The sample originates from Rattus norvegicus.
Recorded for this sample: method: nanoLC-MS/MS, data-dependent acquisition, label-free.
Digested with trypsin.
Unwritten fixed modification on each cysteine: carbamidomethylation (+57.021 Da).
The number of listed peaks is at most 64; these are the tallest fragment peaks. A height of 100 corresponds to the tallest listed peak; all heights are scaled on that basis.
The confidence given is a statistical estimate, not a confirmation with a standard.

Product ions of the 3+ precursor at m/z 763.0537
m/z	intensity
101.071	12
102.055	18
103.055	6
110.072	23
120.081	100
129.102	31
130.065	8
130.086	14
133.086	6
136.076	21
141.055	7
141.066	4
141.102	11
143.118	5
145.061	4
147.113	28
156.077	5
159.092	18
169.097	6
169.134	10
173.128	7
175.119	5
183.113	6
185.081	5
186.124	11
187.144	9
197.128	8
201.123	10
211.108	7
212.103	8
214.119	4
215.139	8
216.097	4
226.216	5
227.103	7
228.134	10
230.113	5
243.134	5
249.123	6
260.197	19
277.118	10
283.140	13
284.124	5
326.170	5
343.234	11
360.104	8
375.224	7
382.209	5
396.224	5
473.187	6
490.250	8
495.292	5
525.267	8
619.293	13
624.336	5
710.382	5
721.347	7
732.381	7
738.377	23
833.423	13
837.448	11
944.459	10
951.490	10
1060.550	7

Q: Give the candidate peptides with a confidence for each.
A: VPANLENVNFEVQTIEDDLK (0.99)

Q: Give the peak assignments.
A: 101.071 [imm. Q], 102.055 [imm. E], 120.081 [imm. F], 129.102 [y1-H2O], 130.086 [y1-NH3], 141.102 [PA-CO internal], 147.113 [y1], 169.097 [PA internal], 169.134 [a2], 186.124 [NV-CO internal], 187.144 [TI-CO internal], 197.128 [b2], 212.103 [QT-H2O internal], 214.119 [NV internal], 215.139 [TI internal], 228.134 [NL internal], 230.113 [QT internal], 243.134 [LE internal], 249.123 [FE-CO internal], 260.197 [y2], 277.118 [FE internal], 283.140 [PAN internal], 360.104 [EDD internal], 375.224 [y3], 382.209 [b4], 396.224 [PANL internal], 473.187 [IEDD internal], 490.250 [y4], 495.292 [b5], 525.267 [PANLE internal], 619.293 [y5], 624.336 [b6], 710.382 [a7], 721.347 [b7-NH3], 732.381 [y6], 738.377 [b7], 833.423 [y7], 837.448 [b8], 944.459 [y8-NH3], 951.490 [b9], 1060.550 [y9]

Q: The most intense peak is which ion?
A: m/z 120.081 is labelled imm. F, which refers to the immonium ion of phenylalanine.

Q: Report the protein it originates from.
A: Complement component C6 (C6, Q811M5), residues 232 to 251.

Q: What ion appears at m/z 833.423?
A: Peak m/z 833.423 -> y7: the last 7 residues (TIEDDLK), charge 1+.